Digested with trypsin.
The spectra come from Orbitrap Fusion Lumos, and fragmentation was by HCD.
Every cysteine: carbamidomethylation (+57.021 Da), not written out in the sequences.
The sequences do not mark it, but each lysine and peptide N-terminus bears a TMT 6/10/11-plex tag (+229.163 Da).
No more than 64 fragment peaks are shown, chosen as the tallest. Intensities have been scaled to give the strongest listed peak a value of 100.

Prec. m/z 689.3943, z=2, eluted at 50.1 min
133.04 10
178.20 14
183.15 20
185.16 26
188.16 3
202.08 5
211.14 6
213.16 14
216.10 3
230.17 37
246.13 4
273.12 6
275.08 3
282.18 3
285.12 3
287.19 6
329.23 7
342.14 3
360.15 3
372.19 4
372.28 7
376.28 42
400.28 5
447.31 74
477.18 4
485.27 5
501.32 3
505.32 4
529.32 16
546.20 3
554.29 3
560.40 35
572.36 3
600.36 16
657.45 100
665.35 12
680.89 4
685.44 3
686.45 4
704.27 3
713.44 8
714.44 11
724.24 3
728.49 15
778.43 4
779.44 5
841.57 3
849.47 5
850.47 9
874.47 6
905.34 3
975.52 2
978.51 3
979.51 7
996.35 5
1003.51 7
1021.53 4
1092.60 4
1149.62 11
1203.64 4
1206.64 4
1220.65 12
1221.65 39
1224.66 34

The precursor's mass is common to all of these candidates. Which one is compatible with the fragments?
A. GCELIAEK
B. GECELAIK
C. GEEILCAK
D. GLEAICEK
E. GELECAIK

D, that is, GLEAICEK.

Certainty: confident
Ions assigned: 376.28 is y1, 505.32 is y2, 665.35 is y3, 778.43 is y4, 849.47 is y5, 978.51 is y6, 287.19 is b1, 400.28 is b2, 529.32 is b3, 600.36 is b4, 713.44 is b5, 372.28 is a2, 501.32 is a3, 572.36 is a4, 685.44 is a5, 133.04 is Imm-C(cam), 230.17 is tag ion